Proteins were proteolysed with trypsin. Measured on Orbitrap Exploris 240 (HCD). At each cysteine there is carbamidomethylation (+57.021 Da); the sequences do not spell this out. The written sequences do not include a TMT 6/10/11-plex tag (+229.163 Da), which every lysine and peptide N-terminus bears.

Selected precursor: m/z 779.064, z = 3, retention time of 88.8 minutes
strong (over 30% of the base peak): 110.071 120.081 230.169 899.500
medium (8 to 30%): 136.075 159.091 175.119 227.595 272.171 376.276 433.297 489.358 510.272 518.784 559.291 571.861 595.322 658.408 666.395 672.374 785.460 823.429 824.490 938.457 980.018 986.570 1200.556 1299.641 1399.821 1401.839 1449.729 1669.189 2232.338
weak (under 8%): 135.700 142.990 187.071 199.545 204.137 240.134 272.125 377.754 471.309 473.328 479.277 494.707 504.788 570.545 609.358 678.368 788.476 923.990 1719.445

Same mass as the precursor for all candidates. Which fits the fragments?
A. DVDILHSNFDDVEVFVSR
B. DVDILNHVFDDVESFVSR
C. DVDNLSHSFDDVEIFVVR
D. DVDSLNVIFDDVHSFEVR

Option B.

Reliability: 0.99
What each peak is:
m/z 175.119: y1
m/z 595.322: y5
m/z 823.429: y7
m/z 938.457: y8
m/z 1200.556: y10
m/z 559.291: b3
m/z 672.374: b4
m/z 785.460: b5
m/z 899.500: b6
m/z 518.784: b7^2
m/z 510.272: b7-NH3^2
m/z 110.071: H immonium
m/z 120.081: F immonium
m/z 230.169: cleaved tag